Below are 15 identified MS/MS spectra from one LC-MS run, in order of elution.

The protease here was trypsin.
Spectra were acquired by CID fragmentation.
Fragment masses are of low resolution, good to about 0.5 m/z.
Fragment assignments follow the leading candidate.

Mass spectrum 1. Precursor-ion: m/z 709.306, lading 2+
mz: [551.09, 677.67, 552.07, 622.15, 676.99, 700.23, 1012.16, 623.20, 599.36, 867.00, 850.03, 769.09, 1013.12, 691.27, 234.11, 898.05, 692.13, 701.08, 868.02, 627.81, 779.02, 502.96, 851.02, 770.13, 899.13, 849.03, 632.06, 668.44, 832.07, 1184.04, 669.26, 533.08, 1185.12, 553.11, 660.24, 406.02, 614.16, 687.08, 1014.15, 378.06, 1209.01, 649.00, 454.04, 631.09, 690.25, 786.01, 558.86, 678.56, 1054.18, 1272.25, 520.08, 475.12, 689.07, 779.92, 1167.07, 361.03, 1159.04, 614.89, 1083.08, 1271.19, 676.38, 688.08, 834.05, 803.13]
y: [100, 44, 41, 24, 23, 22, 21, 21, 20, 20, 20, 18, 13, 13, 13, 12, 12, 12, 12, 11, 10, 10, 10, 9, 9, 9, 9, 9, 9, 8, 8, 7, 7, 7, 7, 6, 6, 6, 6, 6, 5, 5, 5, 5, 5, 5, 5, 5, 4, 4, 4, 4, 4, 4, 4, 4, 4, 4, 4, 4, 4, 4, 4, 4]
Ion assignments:
- y2, 234.11
- a5, 378.06
- b5, 406.02
- y4, 454.04
- b6-NH3, 502.96
- b6, 520.08
- y5, 551.09
- y5 isotope, 552.07
- y12^2+, 599.36
- y6, 622.15
- y13^2+, 627.81
- b7-H2O, 631.09
- b7-NH3, 632.06
- b7, 649.00
- parent-H2O^2+, 700.23
- y7, 769.09
- y7 isotope, 770.13
- b8-NH3, 779.02
- b8-NH3 isotope, 779.92
- b9-H2O, 849.03
- b9-NH3, 850.03
- b9-NH3 isotope, 851.02
- b9, 867.00
- b9 isotope, 868.02
- y8, 898.05
- y8 isotope, 899.13
- y9, 1012.16
- y9 isotope, 1013.12
- b12-NH3, 1167.07
- b12, 1184.04
- b12 isotope, 1185.12
- b13, 1271.19
Leading candidate: YGGGANEM(ox)APGYSK
Conf.: 0.99
Other contenders: none
Modifications: oxidation on M8
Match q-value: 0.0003
Order not fixed by the main ion series: G3-A5, G11-Y12

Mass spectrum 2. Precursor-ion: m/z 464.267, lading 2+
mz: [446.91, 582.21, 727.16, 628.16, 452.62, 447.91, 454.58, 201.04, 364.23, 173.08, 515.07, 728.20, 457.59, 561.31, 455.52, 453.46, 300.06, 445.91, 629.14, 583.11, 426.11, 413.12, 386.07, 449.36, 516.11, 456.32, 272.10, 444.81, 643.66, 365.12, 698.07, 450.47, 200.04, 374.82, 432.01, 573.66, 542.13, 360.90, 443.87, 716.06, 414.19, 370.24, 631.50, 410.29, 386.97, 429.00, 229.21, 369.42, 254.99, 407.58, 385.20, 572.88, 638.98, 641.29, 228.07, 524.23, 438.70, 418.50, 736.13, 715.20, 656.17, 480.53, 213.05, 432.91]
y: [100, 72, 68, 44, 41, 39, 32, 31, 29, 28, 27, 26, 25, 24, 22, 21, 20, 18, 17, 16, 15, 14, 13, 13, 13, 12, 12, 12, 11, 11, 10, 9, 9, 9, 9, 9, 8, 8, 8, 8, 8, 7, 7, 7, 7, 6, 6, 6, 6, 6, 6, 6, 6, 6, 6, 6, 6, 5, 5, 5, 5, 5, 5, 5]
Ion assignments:
- a2, 173.08
- b2, 201.04
- y2-NH3, 254.99
- a3 or y2, 272.10
- b3, 300.06
- y6^2+, 364.23
- y3, 386.07
- b4, 413.12
- y4, 515.07
- b5-H2O, 524.23
- b5, 542.13
- y5, 628.16
- y5 isotope, 629.14
- b6, 656.17
- y6, 727.16
- y6 isotope, 728.20
Leading candidate: SIVLENPR
Conf.: 0.99
Other contenders: none
Modifications: none
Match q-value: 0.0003
Order not fixed by the main ion series: S1-I2, P7-R8

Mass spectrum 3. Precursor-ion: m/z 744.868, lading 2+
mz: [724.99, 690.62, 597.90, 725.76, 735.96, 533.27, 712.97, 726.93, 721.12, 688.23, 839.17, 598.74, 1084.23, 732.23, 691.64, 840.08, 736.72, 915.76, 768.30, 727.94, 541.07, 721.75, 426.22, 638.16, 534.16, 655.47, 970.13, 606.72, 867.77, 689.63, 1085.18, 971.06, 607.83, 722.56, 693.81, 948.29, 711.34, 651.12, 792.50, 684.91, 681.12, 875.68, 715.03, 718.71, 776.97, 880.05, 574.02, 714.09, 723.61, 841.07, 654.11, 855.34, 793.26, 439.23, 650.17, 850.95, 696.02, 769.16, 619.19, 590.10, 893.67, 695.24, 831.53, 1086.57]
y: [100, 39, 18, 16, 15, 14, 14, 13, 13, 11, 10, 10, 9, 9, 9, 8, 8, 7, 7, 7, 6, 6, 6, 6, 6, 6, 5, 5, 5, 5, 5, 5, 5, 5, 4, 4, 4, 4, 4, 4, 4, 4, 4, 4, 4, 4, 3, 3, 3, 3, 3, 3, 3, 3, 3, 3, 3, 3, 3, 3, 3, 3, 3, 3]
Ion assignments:
- y4, 426.22
- y5, 541.07
- y11-H2O^2+, 597.90
- b5, 650.17
- y6, 654.11
- y12^2+, 688.23
- b6, 721.12
- parent-H2O^2+, 735.96
- y7, 768.30
- y7 isotope, 769.16
- y8, 839.17
- b8, 948.29
- y10, 1084.23
- y10 isotope, 1085.18
Leading candidate: LYQNMANLDHAAK
Conf.: 0.99
Other contenders: none
Modifications: none
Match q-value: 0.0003
Order not fixed by the main ion series: Y2-Q3, N4-M5, H10-K13

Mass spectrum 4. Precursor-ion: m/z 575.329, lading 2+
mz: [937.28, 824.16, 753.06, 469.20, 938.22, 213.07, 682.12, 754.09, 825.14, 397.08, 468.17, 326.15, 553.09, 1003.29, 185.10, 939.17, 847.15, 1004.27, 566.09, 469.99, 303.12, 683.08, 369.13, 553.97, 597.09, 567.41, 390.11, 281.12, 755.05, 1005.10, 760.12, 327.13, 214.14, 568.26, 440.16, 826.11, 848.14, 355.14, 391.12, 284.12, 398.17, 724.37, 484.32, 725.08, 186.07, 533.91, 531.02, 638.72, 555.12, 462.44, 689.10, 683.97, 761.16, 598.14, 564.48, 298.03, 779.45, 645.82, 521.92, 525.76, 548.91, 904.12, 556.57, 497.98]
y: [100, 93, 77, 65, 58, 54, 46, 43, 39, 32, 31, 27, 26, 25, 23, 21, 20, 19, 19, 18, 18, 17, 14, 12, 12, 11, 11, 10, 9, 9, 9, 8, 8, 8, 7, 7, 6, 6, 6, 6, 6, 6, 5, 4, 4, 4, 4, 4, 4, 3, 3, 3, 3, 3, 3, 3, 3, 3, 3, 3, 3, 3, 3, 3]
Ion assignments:
- a2, 185.10
- b2, 213.07
- a3, 298.03
- y3, 303.12
- b3, 326.15
- a4, 369.13
- y4, 390.11
- b4, 397.08
- b4 isotope, 398.17
- a5, 440.16
- b5, 468.17
- y9^2+, 469.20
- y10^2+, 525.76
- y5, 553.09
- y5 isotope, 553.97
- parent-H2O^2+, 566.09
- b6, 597.09
- b6 isotope, 598.14
- y6, 682.12
- y6 isotope, 683.08
- y7, 753.06
- y7 isotope, 754.09
- b7, 760.12
- b7 isotope, 761.16
- y8, 824.16
- y8 isotope, 825.14
- b8, 847.15
- b8 isotope, 848.14
- b9, 904.12
- y9, 937.28
- y9 isotope, 938.22
- b10, 1003.29
- b10 isotope, 1004.27
Leading candidate: VLIAAEYSGVK
Conf.: 0.99
Other contenders: none
Modifications: none
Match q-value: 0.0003
Order not fixed by the main ion series: none

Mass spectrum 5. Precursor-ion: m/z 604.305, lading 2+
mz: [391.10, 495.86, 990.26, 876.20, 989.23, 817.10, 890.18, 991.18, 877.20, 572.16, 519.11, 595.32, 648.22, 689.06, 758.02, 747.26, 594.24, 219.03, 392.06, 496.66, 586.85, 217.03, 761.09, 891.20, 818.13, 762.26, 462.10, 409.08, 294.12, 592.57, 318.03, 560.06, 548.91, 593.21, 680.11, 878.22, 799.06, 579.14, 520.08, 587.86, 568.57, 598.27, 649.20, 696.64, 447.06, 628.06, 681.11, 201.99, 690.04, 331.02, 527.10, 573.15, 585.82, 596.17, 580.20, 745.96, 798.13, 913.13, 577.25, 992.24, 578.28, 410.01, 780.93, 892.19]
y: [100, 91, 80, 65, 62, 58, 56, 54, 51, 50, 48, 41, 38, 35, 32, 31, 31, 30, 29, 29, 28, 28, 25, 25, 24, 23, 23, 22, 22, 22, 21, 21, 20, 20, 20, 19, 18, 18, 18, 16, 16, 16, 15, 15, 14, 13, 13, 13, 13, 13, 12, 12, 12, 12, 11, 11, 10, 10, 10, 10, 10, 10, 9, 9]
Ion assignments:
- b2, 219.03
- y2, 294.12
- b3, 318.03
- y3, 391.10
- y3 isotope, 392.06
- b4, 447.06
- y4, 462.10
- y5, 519.11
- y5 isotope, 520.08
- b5, 560.06
- y10^2+, 568.57
- parent-H2O^2+, 595.32
- y6, 648.22
- y6 isotope, 649.20
- b6, 689.06
- b6 isotope, 690.04
- b7, 745.96
- y7, 761.09
- b8-H2O, 799.06
- b8, 817.10
- b8 isotope, 818.13
- y8, 890.18
- y8 isotope, 891.20
- y9, 989.23
Leading candidate: AM(ox)VELEGAPFK
Conf.: 0.99
Other contenders: none
Modifications: oxidation on M2
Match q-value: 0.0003
Order not fixed by the main ion series: F10-K11

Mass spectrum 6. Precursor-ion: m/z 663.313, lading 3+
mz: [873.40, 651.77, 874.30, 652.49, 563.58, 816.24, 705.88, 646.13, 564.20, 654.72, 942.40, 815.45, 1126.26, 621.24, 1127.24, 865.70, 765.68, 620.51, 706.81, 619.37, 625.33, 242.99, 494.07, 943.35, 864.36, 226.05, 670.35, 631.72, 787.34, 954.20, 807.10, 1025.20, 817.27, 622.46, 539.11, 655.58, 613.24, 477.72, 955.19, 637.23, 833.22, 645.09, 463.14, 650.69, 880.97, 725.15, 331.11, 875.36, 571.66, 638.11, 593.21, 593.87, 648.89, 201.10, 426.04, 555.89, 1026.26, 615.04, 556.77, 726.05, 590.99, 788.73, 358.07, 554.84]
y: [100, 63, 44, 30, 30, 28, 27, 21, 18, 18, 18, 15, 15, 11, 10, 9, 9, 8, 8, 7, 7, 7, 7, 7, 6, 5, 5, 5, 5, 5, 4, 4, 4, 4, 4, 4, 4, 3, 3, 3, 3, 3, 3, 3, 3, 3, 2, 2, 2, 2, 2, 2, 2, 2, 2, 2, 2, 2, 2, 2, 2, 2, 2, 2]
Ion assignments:
- b2-NH3, 226.05
- b2, 242.99
- b3, 358.07
- y10^2+, 620.51
- y11^2+, 670.35
- y12^2+, 705.88
- y14^2+, 816.24
- y15^2+, 873.40
Leading candidate: NQDGYAVEADSLWLHNR
Conf.: 0.99
Other contenders: none
Modifications: none
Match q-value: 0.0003
Order not fixed by the main ion series: N1-Q2, G4-Y5, E8-R17

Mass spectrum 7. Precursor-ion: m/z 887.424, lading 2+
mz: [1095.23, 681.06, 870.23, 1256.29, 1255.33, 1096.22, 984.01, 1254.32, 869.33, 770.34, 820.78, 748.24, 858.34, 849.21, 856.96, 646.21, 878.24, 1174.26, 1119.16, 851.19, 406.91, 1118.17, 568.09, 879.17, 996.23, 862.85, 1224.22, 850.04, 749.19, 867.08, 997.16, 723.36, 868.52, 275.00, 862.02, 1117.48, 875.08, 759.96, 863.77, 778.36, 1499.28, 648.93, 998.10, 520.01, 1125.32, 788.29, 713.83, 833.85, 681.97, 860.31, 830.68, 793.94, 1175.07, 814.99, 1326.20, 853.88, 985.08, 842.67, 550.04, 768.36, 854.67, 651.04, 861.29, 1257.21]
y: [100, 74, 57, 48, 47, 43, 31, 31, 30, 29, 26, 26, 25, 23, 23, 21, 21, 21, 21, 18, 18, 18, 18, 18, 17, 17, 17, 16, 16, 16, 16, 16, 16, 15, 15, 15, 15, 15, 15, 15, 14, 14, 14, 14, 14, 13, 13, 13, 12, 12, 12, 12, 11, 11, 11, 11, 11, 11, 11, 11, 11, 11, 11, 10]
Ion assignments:
- y3, 275.00
- b5, 520.01
- b6, 648.93
- y13^2+, 713.83
- y7, 748.24
- y14^2+, 770.34
- b7, 778.36
- y8, 849.21
- parent-H2O^2+, 878.24
- y9, 996.23
- y10, 1125.32
- y11, 1254.32
Leading candidate: YAITAEEFTNEMVGAK
Conf.: 0.99
Other contenders: none
Modifications: none
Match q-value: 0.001
Order not fixed by the main ion series: Y1-A2, T4-A5, N10-V13, G14-K16

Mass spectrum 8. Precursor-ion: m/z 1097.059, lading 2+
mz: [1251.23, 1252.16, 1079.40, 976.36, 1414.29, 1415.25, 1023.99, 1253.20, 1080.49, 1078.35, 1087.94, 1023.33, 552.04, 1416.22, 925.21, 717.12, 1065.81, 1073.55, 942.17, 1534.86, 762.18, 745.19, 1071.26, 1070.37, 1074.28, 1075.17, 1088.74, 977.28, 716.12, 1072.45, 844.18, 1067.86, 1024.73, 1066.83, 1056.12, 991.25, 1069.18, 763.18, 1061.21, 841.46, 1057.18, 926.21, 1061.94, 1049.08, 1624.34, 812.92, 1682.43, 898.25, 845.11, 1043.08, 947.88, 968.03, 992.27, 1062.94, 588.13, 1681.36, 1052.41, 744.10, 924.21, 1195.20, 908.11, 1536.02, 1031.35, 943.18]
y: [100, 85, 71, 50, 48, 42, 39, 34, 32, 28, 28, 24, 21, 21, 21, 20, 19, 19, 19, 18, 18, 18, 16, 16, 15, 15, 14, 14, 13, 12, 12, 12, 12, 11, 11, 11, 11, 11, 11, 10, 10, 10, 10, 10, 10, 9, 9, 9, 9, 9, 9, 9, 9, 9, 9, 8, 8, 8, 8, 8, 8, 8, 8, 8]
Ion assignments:
- b6-NH3, 552.04
- y5, 588.13
- y6, 716.12
- b8-NH3, 762.18
- b8-NH3 isotope, 763.18
- y13^2+, 812.92
- y14^2+, 841.46
- y7, 844.18
- y15^2+, 898.25
- b9-H2O, 924.21
- b9-NH3, 925.21
- b9-NH3 isotope, 926.21
- b9, 942.17
- b9 isotope, 943.18
- y16^2+, 947.88
- y17^2+, 976.36
- y8, 991.25
- y18-H2O^2+, 1023.99
- parent-H2O^2+, 1087.94
- y10, 1251.23
- y10 isotope, 1252.16
- y11, 1414.29
- y11 isotope, 1415.25
- y13, 1624.34
- y14, 1681.36
- y14 isotope, 1682.43
Leading candidate: QIGVNGPIYPYFQQGQLDR
Conf.: 0.99
Other contenders: none
Modifications: none
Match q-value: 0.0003
Order not fixed by the main ion series: Q1-I2, P7-I8, P10-Y11, G15-R19

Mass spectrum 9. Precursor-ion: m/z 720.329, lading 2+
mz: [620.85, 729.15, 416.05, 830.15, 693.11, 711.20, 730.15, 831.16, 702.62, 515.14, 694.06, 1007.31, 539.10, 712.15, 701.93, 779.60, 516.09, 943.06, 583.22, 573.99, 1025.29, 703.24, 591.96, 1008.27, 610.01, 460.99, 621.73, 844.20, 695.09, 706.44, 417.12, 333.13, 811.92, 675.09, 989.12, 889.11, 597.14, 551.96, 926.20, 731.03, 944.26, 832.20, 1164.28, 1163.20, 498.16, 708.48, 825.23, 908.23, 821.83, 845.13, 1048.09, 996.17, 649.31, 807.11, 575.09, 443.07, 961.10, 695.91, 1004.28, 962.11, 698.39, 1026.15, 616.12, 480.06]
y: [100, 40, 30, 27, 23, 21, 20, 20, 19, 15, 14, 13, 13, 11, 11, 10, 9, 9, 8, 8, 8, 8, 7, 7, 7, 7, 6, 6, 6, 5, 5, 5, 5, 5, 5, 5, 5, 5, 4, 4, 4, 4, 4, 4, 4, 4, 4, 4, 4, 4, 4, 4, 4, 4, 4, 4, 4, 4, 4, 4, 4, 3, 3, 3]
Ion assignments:
- y2, 333.13
- y7^2+, 416.05
- b4-H2O, 460.99
- b5-H2O, 591.96
- b5, 610.01
- b6-H2O, 693.11
- b6-H2O isotope, 694.06
- y6, 729.15
- y6 isotope, 730.15
- y7, 830.15
Leading candidate: EFDSMTPLDAWK
Conf.: 0.99
Other contenders: none
Modifications: none
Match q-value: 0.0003
Order not fixed by the main ion series: E1-M5, P7-A10, W11-K12

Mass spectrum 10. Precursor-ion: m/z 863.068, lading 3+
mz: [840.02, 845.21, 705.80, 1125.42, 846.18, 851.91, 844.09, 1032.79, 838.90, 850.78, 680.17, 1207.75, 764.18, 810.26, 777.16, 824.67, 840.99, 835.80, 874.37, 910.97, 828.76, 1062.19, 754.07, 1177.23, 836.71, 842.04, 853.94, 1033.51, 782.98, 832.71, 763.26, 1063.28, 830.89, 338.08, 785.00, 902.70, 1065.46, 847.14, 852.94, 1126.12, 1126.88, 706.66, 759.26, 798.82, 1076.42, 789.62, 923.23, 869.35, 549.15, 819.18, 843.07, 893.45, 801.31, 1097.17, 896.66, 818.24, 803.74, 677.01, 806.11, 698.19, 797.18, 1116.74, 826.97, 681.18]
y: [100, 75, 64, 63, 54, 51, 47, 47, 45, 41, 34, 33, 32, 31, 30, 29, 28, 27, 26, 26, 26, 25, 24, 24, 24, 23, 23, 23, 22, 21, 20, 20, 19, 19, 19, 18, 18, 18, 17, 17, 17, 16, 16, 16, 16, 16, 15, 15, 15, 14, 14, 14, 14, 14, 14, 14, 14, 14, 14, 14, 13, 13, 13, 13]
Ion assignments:
- y2, 338.08
- y9^2+, 549.15
- y12^2+, 705.80
- y13^2+, 763.26
- y6, 782.98
- y22^3+, 824.67
- b15^2+, 838.90
- y7, 840.02
- y7 isotope, 840.99
- b16^2+, 874.37
- b17^2+, 902.70
- y8, 910.97
- b10 or y19^2+, 1062.19
- y9, 1097.17
- b21^2+, 1125.42
- b11, 1177.23
Leading candidate: DVHLINEAAVDPTDWAGDC(cam)AVYR
Conf.: 0.90
Other contenders: none
Modifications: carbamidomethylation on C19
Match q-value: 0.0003
Order not fixed by the main ion series: V2-V10, P12-D14, D18-V21, Y22-R23

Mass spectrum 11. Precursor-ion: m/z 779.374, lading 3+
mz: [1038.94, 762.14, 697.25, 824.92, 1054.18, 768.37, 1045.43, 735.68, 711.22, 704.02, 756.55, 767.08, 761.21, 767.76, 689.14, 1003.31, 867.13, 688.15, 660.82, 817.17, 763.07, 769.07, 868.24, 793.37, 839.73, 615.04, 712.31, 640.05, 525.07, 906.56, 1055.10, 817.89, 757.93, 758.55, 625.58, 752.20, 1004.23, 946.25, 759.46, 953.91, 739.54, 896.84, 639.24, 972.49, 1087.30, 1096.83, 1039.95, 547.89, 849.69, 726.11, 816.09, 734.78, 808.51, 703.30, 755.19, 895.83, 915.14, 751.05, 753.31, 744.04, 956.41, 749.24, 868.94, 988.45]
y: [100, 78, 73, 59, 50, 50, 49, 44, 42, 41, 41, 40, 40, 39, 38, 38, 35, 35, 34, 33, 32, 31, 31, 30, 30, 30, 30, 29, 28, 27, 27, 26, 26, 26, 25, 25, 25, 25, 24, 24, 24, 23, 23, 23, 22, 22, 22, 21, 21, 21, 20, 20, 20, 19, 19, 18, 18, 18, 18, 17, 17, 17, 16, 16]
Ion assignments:
- y5, 525.07
- b5, 547.89
- b13^2+, 660.82
- y6, 688.15
- b7, 704.02
- b14^2+, 711.22
- y14^2+, 735.68
- b15^2+, 768.37
- y15^2+, 817.17
- b16^2+, 824.92
- b8, 867.13
- b17^2+, 906.56
- y8, 915.14
- b9-H2O, 946.25
- y20^2+, 1054.18
- y10, 1087.30
Leading candidate: DIFGDGVYPDVAATNLYYGGTK
Conf.: 0.90
Other contenders: none
Modifications: none
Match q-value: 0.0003
Order not fixed by the main ion series: D1-I2, F3-D5, G6-V7, P9-A12, Y18-K22

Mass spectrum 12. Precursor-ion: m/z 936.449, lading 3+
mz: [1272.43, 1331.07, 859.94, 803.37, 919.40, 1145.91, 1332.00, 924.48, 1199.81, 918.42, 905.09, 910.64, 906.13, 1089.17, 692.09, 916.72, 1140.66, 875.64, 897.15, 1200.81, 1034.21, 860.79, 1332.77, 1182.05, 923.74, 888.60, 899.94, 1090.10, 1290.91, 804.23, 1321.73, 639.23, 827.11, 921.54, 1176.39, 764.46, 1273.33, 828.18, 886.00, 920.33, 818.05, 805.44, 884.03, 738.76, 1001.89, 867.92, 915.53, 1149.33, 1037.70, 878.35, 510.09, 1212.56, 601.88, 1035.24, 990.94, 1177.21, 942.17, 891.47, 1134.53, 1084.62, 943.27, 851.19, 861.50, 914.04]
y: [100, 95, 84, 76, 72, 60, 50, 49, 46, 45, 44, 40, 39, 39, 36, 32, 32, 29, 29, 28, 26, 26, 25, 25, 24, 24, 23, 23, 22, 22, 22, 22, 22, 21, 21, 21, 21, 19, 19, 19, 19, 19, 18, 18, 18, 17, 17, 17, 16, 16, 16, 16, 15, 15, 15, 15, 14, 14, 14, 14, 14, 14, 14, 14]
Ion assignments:
- y10^2+, 601.88
- y5, 639.23
- b15^2+, 738.76
- b16^2+, 803.37
- b17^2+, 859.94
- b18-H2O^2+ or y8-H2O, 924.48
- b19^2+, 990.94
- b22-H2O^2+, 1140.66
- b23^2+, 1199.81
- b25^2+, 1331.07
Leading candidate: IGVSSFSGPDGPFEVEIFDSTETYVK
Conf.: 0.90
Other contenders: none
Modifications: none
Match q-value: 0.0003
Order not fixed by the main ion series: I1-V15, F18-D19, S20-T21, E22-T23, Y24-V25

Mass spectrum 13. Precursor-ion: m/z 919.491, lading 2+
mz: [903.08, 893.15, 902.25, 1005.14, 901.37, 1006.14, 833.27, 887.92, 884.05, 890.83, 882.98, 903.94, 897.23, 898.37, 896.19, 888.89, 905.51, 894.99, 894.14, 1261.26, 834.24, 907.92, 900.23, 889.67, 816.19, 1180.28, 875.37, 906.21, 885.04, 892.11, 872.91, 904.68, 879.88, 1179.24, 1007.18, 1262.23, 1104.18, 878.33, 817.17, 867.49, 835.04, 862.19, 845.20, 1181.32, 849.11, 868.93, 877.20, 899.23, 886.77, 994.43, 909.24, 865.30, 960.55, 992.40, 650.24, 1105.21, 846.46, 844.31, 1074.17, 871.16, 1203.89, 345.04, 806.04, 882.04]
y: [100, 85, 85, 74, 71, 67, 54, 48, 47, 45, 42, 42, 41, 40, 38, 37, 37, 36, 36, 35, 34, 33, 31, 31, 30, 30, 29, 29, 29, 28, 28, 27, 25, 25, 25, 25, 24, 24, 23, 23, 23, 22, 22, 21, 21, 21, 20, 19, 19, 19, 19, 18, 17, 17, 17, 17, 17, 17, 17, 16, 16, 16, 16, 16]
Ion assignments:
- y3, 345.04
- y14^2+, 806.04
- b7, 833.27
- b7 isotope, 834.24
Leading candidate: NLFFVLVSPEFEAPTK
Conf.: 0.90
Other contenders: none
Modifications: none
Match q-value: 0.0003
Order not fixed by the main ion series: N1-L2, F3-V7, S8-A13, P14-K16

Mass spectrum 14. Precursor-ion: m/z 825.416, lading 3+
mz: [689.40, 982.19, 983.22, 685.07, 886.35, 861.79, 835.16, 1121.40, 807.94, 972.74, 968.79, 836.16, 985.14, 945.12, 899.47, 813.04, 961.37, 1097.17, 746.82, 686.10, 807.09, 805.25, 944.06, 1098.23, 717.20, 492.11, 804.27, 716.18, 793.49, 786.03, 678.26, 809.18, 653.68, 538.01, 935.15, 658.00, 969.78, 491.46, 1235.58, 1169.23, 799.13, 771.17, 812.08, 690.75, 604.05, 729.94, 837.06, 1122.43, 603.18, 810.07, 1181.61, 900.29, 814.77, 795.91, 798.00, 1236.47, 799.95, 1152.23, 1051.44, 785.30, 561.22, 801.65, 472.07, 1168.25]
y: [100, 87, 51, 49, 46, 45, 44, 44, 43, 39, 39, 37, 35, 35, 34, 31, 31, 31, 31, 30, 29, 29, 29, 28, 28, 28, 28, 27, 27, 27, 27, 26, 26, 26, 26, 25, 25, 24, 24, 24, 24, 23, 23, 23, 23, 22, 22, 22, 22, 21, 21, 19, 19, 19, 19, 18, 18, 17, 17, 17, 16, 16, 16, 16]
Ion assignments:
- y4, 538.01
- b12^2+, 653.68
- y5, 685.07
- b13^2+, 689.40
- b14^2+, 746.82
- y6, 798.00
- b7, 835.16
- b17-H2O^2+, 886.35
- b18^2+, 968.79
- y8, 982.19
- y8 isotope, 983.22
- y9, 1097.17
- b10, 1121.40
- b10 isotope, 1122.43
- y10, 1168.25
Leading candidate: IPLPEWVSQAGQADPSIFFTDR
Conf.: 0.90
Other contenders: none
Modifications: none
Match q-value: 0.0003
Order not fixed by the main ion series: I1-V7, S8-A10, G11-Q12, P15-S16, F19-R22

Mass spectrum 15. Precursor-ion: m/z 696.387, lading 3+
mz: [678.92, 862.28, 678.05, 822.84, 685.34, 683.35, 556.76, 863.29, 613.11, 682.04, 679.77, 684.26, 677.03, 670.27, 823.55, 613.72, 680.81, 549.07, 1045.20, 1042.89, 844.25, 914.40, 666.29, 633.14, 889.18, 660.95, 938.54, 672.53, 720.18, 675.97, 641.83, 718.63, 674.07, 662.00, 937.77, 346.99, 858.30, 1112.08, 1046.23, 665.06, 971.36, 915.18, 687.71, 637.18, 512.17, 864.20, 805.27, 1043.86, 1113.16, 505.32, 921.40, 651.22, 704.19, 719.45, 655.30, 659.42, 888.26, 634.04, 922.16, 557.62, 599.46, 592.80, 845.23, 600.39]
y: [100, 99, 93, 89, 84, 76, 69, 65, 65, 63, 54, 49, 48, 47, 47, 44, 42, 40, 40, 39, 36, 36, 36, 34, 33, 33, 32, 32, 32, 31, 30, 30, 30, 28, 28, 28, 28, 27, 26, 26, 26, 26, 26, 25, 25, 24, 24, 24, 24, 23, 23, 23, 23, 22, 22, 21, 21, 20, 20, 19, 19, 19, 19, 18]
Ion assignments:
- b10^2+, 556.76
- b11^2+, 613.11
- b12^2+, 641.83
- b6, 720.18
- y7, 805.27
- b16^2+, 858.30
- b17^2+, 914.40
- b18^2+, 971.36
Leading candidate: VQDYTLYTGALGTAFLLLK
Conf.: 0.90
Other contenders: none
Modifications: none
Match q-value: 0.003
Order not fixed by the main ion series: V1-L6, Y7-A10, T13-L16